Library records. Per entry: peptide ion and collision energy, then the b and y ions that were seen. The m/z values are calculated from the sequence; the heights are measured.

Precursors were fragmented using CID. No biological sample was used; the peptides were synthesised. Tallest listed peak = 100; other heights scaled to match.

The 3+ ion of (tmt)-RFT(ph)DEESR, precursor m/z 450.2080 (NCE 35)
175.119 8 y1
193.639 7 b1^2+
262.151 100 y2
267.173 5 b2^2+
318.135 2 y5^2+
357.681 25 b3^2+
386.271 5 b1
391.194 19 y3
408.642 3 y6^2+
415.194 67 b4^2+
479.715 27 b5^2+
482.176 4 y7^2+
520.236 47 y4
544.237 85 b6^2+
587.753 8 b7^2+
635.263 39 y5
714.354 2 b3

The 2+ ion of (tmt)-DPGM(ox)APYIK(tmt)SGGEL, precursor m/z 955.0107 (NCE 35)
345.197 80 b1
442.250 3 b2
499.271 8 b3
596.842 5 y9^2+
632.361 1 y10^2+
646.307 15 b4
717.344 26 b5
724.405 36 b9^2+
767.921 15 b10^2+
782.916 31 y13^2+
796.431 10 b11^2+
814.397 1 b6
819.477 43 y6
824.942 9 b12^2+
889.463 34 b13^2+
932.561 18 y7
977.460 6 b7
1090.544 13 b8
1095.625 5 y8
1192.677 100 y9
1263.715 32 y10
1410.750 3 y11
1467.771 2 y12
1564.824 73 y13

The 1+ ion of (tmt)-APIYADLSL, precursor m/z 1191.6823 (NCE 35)
398.260 1 b2
511.344 9 b3
674.407 16 b4
745.445 14 b5
860.472 100 b6
891.482 12 y8
973.556 46 b7
1060.588 37 b8

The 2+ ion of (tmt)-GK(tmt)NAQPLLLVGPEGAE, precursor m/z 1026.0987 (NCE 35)
502.214 16 y5
559.236 44 y6
640.908 49 b8^2+
644.450 2 b2
658.304 19 y7
697.450 100 b9^2+
746.984 54 b10^2+
758.492 4 b3
771.388 16 y8
775.495 23 b11^2+
824.022 2 b12^2+
829.530 8 b4
883.006 1 y15^2+
884.472 5 y9
888.543 22 b13^2+
917.054 19 b14^2+
952.572 53 b15^2+
957.588 64 b5
997.556 6 y10
1054.641 1 b6
1094.609 18 y11
1167.725 18 b7
1222.668 1 y12
1280.809 49 b8
1393.893 48 b9
1492.962 86 b10
1549.983 25 b11

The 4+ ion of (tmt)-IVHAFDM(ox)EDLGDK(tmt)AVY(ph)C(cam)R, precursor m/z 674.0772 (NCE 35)
290.194 11 b3^2+
325.713 9 b4^2+
343.254 5 b1
399.247 4 b5^2+
442.323 10 b2
456.761 17 b6^2+
464.230 1 y9^3+
502.572 2 y10^3+
530.278 5 b7^2+
545.586 4 y11^3+
553.275 12 y6^2+
578.179 6 y3
579.382 15 b3
594.598 2 y12^3+
594.800 8 b8^2+
610.788 7 y7^2+
632.941 2 y13^3+
639.299 18 y8^2+
649.341 20 b13^3+
650.419 15 b4
652.313 100 b9^2+
677.248 2 y4
695.841 16 y9^2+
705.642 3 y15^3+
708.855 4 b10^2+
737.366 2 b11^2+
748.285 4 y5
751.329 2 y16^3+
753.355 12 y10^2+
784.352 3 y17^3+
787.053 3 b16^3+
794.879 5 b12^2+
797.487 2 b5
817.876 4 y11^2+
840.397 3 b17^3+
891.394 11 y12^2+
912.514 3 b6
948.907 11 y13^2+
973.508 2 b13^2+
1022.441 8 y14^2+
1057.960 2 y15^2+
1058.561 1 b15^2+
1059.549 1 b7
1105.543 1 y6
1188.592 2 b8

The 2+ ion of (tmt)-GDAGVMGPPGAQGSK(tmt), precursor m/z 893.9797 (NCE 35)
287.192 5 b1
376.276 10 y1
402.219 50 b2
437.253 2 y7^2+
463.308 7 y2
473.256 12 b3
485.780 12 y8^2+
514.290 2 y9^2+
520.329 26 y3
530.277 45 b4
629.346 71 b5
648.388 17 y4
719.425 10 y5
760.386 88 b6
776.446 33 y6
817.408 90 b7
873.499 43 y7
914.460 12 b8
970.552 90 y8
1011.513 2 b9
1027.573 100 y9
1068.535 5 b10
1139.572 14 b11
1158.614 64 y10
1257.682 7 y11
1267.630 17 b12
1314.704 14 y12
1324.652 5 b13
1385.741 36 y13
1411.684 7 b14
1500.768 2 y14

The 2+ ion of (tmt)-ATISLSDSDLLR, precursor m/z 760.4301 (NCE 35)
288.203 2 y2
301.207 11 b1
401.287 58 y3
402.255 21 b2
403.206 2 y7^2+
515.339 20 b3
516.314 3 y4
602.371 20 b4
603.346 100 y5
715.455 18 b5
718.373 5 y6
802.487 9 b6
805.405 12 y7
917.514 93 b7
918.489 23 y8
1004.546 4 b8
1005.521 37 y9
1118.605 20 y10
1119.573 77 b9
1219.653 27 y11
1232.657 16 b10
1345.741 13 b11

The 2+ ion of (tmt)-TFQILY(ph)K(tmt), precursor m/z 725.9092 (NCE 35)
331.218 23 b1
376.276 26 y1
478.286 35 b2
560.804 3 y6^2+
606.345 100 b3
619.305 45 y2
719.429 13 b4
732.389 51 y3
832.513 43 b5
845.474 81 y4
973.532 2 y5
1075.543 17 b6
1120.600 46 y6

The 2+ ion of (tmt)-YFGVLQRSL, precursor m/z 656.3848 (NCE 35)
219.134 3 y2
358.227 9 y6^2+
375.235 6 y3
393.234 42 b1
503.294 9 y4
540.302 21 b2
547.321 100 b7^2+
590.837 45 b8^2+
597.323 27 b3
616.378 18 y5
696.392 82 b4
715.446 6 y6
772.468 42 y7
809.476 58 b5
919.536 79 y8
937.534 36 b6

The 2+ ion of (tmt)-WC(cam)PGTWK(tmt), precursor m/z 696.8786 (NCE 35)
376.276 16 y1
416.250 29 b1
489.257 4 y6^2+
562.355 15 y2
576.280 51 b2
663.403 7 y3
673.333 2 b3
720.424 11 y4
730.354 3 b4
817.477 100 y5
831.402 8 b5
977.508 44 y6
1017.481 8 b6

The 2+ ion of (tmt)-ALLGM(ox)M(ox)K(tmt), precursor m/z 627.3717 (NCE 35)
301.207 43 b1
376.276 25 y1
414.291 71 b2
523.311 12 y2
527.375 100 b3
584.397 18 b4
670.347 6 y3
727.368 66 y4
731.432 12 b5
840.452 38 y5
878.468 13 b6
953.536 30 y6

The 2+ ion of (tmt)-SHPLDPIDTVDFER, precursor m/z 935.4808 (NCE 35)
317.202 3 b1
451.230 13 y3
454.261 14 b2
566.257 1 y4
664.398 5 b4
665.325 2 y5
710.370 2 b11^2+
766.373 30 y6
777.383 1 y13^2+
779.425 94 b5
848.425 1 b13^2+
881.400 3 y7
989.562 2 b7
1091.537 100 y9
1104.589 17 b8
1206.564 4 y10
1319.648 2 y11
1416.701 21 y12
1419.732 10 b11
1553.759 2 y13
1695.843 2 b13

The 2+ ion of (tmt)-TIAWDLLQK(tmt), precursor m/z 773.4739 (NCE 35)
331.218 24 b1
376.276 30 y1
444.302 32 b2
504.334 28 y2
515.339 47 b3
516.308 9 y6^2+
617.418 27 y3
701.418 19 b4
730.502 95 y4
816.445 100 b5
845.529 40 y5
929.529 30 b6
1031.609 45 y6
1042.613 23 b7
1102.646 42 y7
1170.672 16 b8
1215.730 19 y8

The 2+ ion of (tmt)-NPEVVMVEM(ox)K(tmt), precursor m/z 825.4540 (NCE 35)
344.213 100 b1
376.276 19 y1
441.266 5 b2
441.735 2 y5^2+
523.311 23 y2
570.308 59 b3
652.354 30 y3
653.851 12 y9^2+
669.377 69 b4
751.422 26 y4
768.445 73 b5
882.463 43 y5
899.486 48 b6
981.531 44 y6
998.554 43 b7
1080.599 23 y7
1127.597 54 b8
1209.642 3 y8
1274.632 8 b9
1306.695 95 y9